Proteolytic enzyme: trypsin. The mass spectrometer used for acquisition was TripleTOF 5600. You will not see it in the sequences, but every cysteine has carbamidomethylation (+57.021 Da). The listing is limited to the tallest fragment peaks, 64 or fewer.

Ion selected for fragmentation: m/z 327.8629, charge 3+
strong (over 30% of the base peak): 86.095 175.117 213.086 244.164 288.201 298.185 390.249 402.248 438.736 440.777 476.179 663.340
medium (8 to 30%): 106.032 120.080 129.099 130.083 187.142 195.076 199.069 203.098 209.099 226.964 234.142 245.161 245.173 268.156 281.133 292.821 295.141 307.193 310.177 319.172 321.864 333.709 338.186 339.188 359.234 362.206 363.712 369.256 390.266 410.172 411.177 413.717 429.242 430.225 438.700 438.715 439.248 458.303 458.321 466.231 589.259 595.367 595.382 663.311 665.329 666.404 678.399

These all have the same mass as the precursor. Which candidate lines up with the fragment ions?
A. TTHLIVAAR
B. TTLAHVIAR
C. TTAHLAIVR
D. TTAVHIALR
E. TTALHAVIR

B, which is TTLAHVIAR.

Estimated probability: 0.99
Matched peaks: Imm-L/I (86.095), y1 (175.117), y5++ (298.185), p-H2O+++ (321.864), y6++ (333.709), y3 (359.234), y7++ (390.249), y8++ (440.777), y4 (458.303), y5 (595.367), y6 (666.404)